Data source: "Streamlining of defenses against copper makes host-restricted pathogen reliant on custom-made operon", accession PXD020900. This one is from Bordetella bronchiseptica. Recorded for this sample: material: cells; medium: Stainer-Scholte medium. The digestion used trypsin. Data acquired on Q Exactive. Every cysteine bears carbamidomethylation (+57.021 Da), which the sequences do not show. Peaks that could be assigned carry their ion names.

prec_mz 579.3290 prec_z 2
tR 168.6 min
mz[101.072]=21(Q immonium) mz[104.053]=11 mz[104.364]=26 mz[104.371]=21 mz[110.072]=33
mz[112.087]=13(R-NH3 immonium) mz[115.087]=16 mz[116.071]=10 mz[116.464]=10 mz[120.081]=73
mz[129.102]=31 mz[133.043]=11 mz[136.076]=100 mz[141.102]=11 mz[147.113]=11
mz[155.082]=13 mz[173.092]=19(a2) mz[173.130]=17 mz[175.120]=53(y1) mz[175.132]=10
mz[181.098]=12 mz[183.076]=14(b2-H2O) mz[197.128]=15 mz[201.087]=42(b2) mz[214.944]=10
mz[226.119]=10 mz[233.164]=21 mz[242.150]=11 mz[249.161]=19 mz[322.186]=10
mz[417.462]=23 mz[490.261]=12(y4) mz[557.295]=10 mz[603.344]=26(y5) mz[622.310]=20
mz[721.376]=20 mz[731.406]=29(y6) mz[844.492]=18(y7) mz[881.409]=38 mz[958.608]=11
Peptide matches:
1. EALLQLVSER, 0.99
PTMs: none | Precursor error: -1.5 ppm | Intensity explained: 28% | Backbone bonds with an ion: 6 of 9 | Protein match: FCD domain protein (L490_0083, A0ABR4RJR1) | Protein positions: 93-102 | Observed mass: 1156.643 Da | Order not shown by the fragments: E1-A2, V7-E9